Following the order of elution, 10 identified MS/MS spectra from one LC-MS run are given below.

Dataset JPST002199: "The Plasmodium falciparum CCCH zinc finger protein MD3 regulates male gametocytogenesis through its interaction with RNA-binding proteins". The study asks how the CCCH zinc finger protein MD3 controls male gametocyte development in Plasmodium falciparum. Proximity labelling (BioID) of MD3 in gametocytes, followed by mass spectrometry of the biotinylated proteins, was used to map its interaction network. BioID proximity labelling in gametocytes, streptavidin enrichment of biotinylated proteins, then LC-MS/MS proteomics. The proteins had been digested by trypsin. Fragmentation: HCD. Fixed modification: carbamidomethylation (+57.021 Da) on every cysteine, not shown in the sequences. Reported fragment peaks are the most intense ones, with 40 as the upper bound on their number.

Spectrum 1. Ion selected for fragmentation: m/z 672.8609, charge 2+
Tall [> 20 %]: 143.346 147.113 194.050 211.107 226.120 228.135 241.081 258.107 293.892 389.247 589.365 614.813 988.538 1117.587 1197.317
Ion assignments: 147.113 y1 +K, 389.247 y3 +NK, 589.365 y5 +TV, 988.538 y9, 1117.587 y10 +E, 228.135 b2 +VQ, 614.813 y11-NH3++, 211.107 b2-NH3, 258.107 internal QE
Likeliest peptide: VQEGDNITVNKK
Estimated confidence: fairly confident
Observed mass: 1343.707 Da

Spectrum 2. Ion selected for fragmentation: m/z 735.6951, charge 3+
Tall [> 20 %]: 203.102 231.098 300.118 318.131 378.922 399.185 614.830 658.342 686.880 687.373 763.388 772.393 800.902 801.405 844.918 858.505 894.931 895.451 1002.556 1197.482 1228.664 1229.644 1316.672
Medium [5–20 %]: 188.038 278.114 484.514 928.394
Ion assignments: 858.505 y8, 1002.556 y10 +GS, 1228.664 y12 +PE, 614.830 y12++, 658.342 y13++ +S, 772.393 y15++ +PM, 800.902 y16++ +G, 894.931 y18++ +TS, 231.098 b2 +TE, 318.131 b3 +S, 763.388 y15-H2O++, 300.118 b3-H2O, 399.185 b4-H2O, 203.102 a2, 801.405 y16++ M+1
Likeliest peptide: TESVTSGPMSPEGSPSKSPSKK
Estimated confidence: fairly confident
Observed mass: 2204.063 Da

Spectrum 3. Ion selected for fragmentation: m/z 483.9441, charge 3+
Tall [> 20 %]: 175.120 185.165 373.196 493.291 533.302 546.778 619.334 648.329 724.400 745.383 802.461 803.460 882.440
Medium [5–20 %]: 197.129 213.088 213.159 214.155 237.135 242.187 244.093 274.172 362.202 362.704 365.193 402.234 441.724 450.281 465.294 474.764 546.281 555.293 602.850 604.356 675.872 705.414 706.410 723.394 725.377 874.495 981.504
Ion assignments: 175.120 y1 +R, 533.302 y5, 648.329 y6 +D, 745.383 y7 +P, 373.196 y7++, 882.440 y8 +H, 441.724 y8++, 981.504 y9 +V, 619.334 y11++ +KQ, 675.872 y12++ +L, 213.159 b2 +VL, 546.281 y10-H2O++, 546.778 y10-NH3++, 185.165 a2, 213.088 internal PD, 237.135 internal VH, 242.187 internal LK, 365.193 internal QVH
Likeliest peptide: VLKQVHPDTGISR
Estimated confidence: confident
Observed mass: 1448.810 Da

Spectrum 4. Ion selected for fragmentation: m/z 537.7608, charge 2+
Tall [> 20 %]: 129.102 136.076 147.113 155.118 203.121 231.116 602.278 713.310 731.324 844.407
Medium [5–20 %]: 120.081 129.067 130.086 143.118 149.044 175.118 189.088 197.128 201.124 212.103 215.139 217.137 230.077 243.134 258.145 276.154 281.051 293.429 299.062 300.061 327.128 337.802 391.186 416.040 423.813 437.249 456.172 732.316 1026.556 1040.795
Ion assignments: 147.113 y1 +K, 276.154 y2 +E, 391.186 y3 +D, 602.278 y5 +PN, 731.324 y6 +E, 844.407 y7 +I, 231.116 b2 +VM, 129.102 y1-H2O, 130.086 y1-NH3, 258.145 y2-H2O, 713.310 y6-H2O, 203.121 a2, 212.103 internal PN, 215.139 internal IE-CO, 230.077 internal ND, 243.134 internal IE, 327.128 internal PND, 456.172 internal EPND
Likeliest peptide: VMIEPNDEK
Estimated confidence: confident
Observed mass: 1073.507 Da

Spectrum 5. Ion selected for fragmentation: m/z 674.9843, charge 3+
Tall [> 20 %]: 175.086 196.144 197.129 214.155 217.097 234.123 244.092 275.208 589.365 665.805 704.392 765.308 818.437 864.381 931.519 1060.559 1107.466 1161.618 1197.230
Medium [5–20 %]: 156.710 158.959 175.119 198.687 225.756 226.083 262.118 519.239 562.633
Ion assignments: 275.208 y2 +KK, 589.365 y5 +SNI, 704.392 y6 +D, 818.437 y7 +N, 931.519 y8 +L, 1060.559 y9 +E, 1161.618 y10 +T, 262.118 b2 +NF, 234.123 a2, 226.083 internal EN-H2O, 244.092 internal EN
Likeliest peptide: NFEENNNTELNDSNIKK
Estimated confidence: confident
Observed mass: 2021.931 Da

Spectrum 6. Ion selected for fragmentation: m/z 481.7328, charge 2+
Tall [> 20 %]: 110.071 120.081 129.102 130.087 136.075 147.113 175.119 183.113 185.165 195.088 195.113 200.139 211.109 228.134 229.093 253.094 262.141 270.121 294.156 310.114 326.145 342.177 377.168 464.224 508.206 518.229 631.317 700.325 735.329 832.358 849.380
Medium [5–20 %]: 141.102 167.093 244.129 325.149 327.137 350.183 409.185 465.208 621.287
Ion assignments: 147.113 y1 +K, 262.141 y2 +D, 377.168 y3 +D, 508.206 y4 +M, 621.287 y5 +I, 735.329 y6 +N, 849.380 y7 +N, 228.134 b2 +IN, 342.177 b3 +N, 129.102 y1-H2O, 130.087 y1-NH3, 244.129 y2-H2O, 832.358 y7-NH3, 211.109 b2-NH3, 325.149 b3-NH3, 200.139 a2, 229.093 internal NN
Likeliest peptide: INNIMDDK
Estimated confidence: confident
Observed mass: 961.451 Da

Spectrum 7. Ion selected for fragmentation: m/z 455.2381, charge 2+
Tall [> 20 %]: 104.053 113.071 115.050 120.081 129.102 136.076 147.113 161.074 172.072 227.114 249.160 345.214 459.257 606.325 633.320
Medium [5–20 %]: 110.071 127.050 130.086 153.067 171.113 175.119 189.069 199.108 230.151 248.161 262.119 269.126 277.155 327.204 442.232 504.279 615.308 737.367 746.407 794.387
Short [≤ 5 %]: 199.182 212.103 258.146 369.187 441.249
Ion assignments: 175.119 y1 +R, 504.279 y4 +SLE, 633.320 y5 +E, 746.407 y6 +I, 277.155 b2 +YI, 615.308 y5-H2O, 249.160 a2, 136.076 immonium Y
Likeliest peptide: YIESLER
Estimated confidence: confident
Observed mass: 908.462 Da
Likely co-fragmented peptide: GGGMFNPTK (2+), giving 115.050 b2, 147.113 y1, 172.072 b3, 248.161 y2, 345.214 y3, 459.257 y4, 606.325 y5, 737.367 y6, 794.387 y7

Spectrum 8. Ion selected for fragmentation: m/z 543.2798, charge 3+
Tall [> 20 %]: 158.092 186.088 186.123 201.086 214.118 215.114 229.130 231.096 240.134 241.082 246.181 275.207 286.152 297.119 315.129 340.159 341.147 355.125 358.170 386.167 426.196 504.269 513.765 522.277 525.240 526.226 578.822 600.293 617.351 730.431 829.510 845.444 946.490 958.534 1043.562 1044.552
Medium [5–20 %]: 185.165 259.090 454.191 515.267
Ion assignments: 275.207 y2 +KK, 504.269 y4 +ND, 617.351 y5 +L, 845.444 y7 +NN, 946.490 y8 +T, 1043.562 y9 +P, 522.277 y9++, 578.822 y10++ +L, 259.090 b2 +EE, 513.765 y9-NH3++, 241.082 b2-H2O, 355.125 b3-H2O, 454.191 b4-H2O, 231.096 a2, 358.170 internal NDK
Likeliest peptide: EENVLPTNNLNDKK
Estimated confidence: confident
Observed mass: 1626.818 Da

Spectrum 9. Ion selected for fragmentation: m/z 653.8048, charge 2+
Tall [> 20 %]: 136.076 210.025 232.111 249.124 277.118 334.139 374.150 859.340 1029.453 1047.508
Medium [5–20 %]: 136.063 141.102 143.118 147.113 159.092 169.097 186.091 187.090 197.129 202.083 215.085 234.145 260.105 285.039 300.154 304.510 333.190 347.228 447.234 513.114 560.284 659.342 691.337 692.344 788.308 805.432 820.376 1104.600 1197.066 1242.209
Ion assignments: 147.113 y1 +K, 333.190 y2 +W, 447.234 y3 +N, 820.376 y6 +CNV, 1047.508 y8 +NL, 260.105 b2 +CV, 374.150 b3 +N, 232.111 a2, 159.092 immonium W
Likeliest peptide: CVNLCNVNWK
Estimated confidence: confident
Observed mass: 1305.595 Da

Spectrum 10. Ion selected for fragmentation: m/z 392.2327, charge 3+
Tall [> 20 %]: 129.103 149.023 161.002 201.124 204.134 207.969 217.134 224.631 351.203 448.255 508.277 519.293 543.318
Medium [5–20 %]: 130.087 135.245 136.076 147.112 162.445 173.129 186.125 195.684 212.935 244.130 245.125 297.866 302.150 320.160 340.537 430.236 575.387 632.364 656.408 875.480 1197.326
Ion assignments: 147.112 y1 +K, 204.134 y2 +G, 351.203 y3 +F, 448.255 y4 +P, 224.631 y4++, 519.293 y5 +A, 543.318 b5, 129.103 y1-H2O, 130.087 y1-NH3, 186.125 y2-H2O, 173.129 internal IS-CO, 201.124 internal IS, 244.130 internal KD, 302.150 internal PFG
Likeliest peptide: VKDISLAPFGK
Estimated confidence: confident
Observed mass: 1173.676 Da